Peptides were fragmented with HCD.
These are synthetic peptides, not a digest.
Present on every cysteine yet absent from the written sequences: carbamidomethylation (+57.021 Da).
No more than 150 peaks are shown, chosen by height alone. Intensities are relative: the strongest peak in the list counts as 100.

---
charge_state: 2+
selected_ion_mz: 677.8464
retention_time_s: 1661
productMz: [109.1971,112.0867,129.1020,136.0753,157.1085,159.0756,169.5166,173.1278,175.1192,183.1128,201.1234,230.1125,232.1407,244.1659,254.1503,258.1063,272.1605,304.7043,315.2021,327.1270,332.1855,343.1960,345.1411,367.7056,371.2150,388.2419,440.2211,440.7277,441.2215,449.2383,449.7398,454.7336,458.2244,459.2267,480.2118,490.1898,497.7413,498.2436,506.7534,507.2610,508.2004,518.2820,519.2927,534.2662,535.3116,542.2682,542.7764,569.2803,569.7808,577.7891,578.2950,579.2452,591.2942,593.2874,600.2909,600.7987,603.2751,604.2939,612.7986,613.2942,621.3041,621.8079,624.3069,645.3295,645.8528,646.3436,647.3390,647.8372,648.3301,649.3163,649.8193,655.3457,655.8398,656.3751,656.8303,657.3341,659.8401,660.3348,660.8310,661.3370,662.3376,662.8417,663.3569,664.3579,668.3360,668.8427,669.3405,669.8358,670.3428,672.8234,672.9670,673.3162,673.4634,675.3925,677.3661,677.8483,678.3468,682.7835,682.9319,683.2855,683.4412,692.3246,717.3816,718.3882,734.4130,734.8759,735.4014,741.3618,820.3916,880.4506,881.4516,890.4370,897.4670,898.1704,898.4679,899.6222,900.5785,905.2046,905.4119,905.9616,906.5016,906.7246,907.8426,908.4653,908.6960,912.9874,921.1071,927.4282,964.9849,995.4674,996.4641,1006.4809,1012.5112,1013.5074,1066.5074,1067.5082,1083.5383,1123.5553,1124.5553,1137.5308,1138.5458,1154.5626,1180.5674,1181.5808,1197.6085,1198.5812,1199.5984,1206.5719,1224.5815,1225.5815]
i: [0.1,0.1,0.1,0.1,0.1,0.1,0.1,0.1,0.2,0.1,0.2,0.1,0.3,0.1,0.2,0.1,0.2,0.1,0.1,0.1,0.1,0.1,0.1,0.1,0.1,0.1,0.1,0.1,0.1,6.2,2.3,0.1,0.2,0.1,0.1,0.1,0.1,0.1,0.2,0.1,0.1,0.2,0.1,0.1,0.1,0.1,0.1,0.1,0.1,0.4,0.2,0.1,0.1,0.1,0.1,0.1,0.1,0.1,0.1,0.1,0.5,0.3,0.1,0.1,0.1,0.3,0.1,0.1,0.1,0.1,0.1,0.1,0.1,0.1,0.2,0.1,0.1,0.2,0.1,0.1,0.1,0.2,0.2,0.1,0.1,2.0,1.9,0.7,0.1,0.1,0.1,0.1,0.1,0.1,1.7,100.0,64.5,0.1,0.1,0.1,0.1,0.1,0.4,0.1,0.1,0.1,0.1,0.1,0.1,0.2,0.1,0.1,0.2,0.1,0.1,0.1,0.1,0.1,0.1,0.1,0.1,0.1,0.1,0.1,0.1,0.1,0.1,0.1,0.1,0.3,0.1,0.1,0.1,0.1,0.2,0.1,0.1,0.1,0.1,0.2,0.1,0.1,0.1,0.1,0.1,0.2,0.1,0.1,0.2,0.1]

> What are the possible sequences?
ISAADYAQFRGR (confidence 99%)

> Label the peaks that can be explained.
{"175.1192": "y1", "232.1407": "y2", "388.2419": "y3", "535.3116": "y4", "734.4130": "y6", "367.7056": "y6 2+", "897.4670": "y7", "449.2383": "y7 2+", "1012.5112": "y8", "506.7534": "y8 2+", "1083.5383": "y9", "542.2682": "y9 2+", "1154.5626": "y10", "577.7891": "y10 2+", "621.3041": "y11 2+", "201.1234": "b2", "272.1605": "b3", "343.1960": "b4", "458.2244": "b5", "692.3246": "b7", "820.3916": "b8", "1123.5553": "b10", "1180.5674": "b11", "157.1085": "y1-H2O", "371.2150": "y3-NH3", "518.2820": "y4-NH3", "646.3436": "y5-NH3", "717.3816": "y6-NH3", "880.4506": "y7-NH3", "440.7277": "y7-NH3 2+", "995.4674": "y8-NH3", "497.7413": "y8-H2O 2+", "498.2436": "y8-NH3 2+", "1066.5074": "y9-NH3", "1137.5308": "y10-NH3", "569.2803": "y10-NH3 2+", "1224.5815": "y11-NH3", "612.7986": "y11-NH3 2+", "183.1128": "b2-H2O", "254.1503": "b3-H2O", "440.2211": "b5-H2O", "603.2751": "b6-H2O", "173.1278": "a2", "244.1659": "a3", "315.2021": "a4", "668.8427": "parent-H2O 2+", "677.8483": "parent 2+", "159.0756": "internal SA", "230.1125": "internal SAA", "258.1063": "internal AAD", "345.1411": "internal SAAD", "112.0867": "immonium R-NH3", "136.0753": "immonium Y", "441.2215": "b5-H2O M+1", "449.7398": "y7 2+ M+1", "459.2267": "b5 M+1", "569.7808": "y10-NH3 2+ M+1", "578.2950": "y10 2+ M+1", "621.8079": "y11 2+ M+1", "669.3405": "parent-H2O 2+ M+1", "669.8358": "parent-H2O 2+ M+2", "670.3428": "parent-H2O 2+ M+3", "678.3468": "parent 2+ M+1", "718.3882": "y6-NH3 M+1", "881.4516": "y7-NH3 M+1", "898.4679": "y7 M+1", "996.4641": "y8-NH3 M+1", "1013.5074": "y8 M+1", "1067.5082": "y9-NH3 M+1", "1124.5553": "b10 M+1", "1181.5808": "b11 M+1", "1225.5815": "y11-NH3 M+1"}